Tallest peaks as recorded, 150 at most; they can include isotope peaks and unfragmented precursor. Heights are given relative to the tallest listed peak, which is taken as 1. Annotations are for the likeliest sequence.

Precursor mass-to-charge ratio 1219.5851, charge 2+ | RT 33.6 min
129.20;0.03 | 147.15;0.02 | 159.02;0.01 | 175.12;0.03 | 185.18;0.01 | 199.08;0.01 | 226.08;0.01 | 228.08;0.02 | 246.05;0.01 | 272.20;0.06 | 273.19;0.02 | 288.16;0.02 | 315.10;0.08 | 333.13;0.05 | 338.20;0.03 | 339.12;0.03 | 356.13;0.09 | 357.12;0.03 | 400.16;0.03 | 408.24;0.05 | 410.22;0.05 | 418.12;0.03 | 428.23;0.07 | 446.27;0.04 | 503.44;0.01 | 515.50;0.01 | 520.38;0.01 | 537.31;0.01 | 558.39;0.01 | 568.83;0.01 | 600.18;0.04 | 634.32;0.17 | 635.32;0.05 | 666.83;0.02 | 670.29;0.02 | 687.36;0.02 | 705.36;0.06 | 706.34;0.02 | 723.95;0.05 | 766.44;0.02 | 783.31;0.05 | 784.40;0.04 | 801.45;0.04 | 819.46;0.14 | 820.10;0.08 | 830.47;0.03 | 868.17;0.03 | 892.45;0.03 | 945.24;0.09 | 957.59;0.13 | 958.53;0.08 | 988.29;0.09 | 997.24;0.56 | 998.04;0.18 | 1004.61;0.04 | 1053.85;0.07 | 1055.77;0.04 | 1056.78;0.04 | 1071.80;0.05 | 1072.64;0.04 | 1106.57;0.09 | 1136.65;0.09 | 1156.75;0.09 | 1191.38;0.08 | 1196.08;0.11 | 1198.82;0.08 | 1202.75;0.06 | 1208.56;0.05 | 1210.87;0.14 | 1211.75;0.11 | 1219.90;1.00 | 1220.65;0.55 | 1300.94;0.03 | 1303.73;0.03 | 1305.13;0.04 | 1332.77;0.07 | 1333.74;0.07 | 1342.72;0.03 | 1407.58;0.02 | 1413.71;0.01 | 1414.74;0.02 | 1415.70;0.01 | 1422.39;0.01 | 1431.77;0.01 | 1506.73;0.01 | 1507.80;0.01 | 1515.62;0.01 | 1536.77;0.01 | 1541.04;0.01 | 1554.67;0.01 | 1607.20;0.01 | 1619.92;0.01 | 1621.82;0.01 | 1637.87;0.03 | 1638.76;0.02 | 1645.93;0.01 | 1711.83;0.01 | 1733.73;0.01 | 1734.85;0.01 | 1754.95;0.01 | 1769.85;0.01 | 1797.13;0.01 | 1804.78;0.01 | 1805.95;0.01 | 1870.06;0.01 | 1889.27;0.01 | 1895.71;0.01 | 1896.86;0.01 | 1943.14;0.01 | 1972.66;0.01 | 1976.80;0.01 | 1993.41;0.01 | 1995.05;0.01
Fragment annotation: 408.24 [y4], 537.31 [y5 +E], 634.32 [y6 +P], 705.36 [y7 +A], 819.46 [y8 +N], 1342.72 [y13], 1637.87 [y16 +PPT], 997.24 [y20^2], 1053.85 [y21^2 +L], 175.12 [b2 +SS], 333.13 [b4 +AS], 446.27 [b5 +L], 600.18 [b7 +PG], 1407.58 [b15], 1506.73 [b16 +V], 129.20 [y1-H2O], 228.08 [b3-H2O], 315.10 [b4-H2O], 428.23 [b5-H2O], 670.29 [b8-NH3], 783.31 [b9-H2O], 1303.73 [b14-NH3], 418.12 [a5], 1210.87 [parent-H2O^2], 635.32 [y6 M+1], 706.34 [y7 M+1], 1507.80 [b16 M+1], 1638.76 [y16 M+1]
Assignment: SSASLPGSNPPTSHSVLNAPESCAK
Reliability: 99%
Modified residues: none; Calculated monoisotopic mass: 2437.1544 Da; Precursor mass error: +0.5 ppm; Backbone bonds with an ion: 13 of 24; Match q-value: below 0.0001; Protein match: NEDD4-binding protein 2-like 2 (N4bp2, F8VQG7); Position in protein: 126-150; Species: Mus musculus; Observed mass: 2437.156 Da; Order not shown by the fragments: A3-S4, P6-G7, S8-N9, P10-T12, S13-S15, S22-K25

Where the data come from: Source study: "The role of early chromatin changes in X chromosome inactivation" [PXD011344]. This one is from Mus musculus. Sample conditions: strain: TX1072 female embryonic stem cell line or derived clone; material: embryonic stem cell nuclear extract; extract: anti-FLAG immunoprecipitation, on-bead digest. Proteins were cut into peptides with trypsin. Instrument: Orbitrap Fusion; fragmentation: HCD. Fragments were measured at unit resolution, so match them within 0.5 m/z.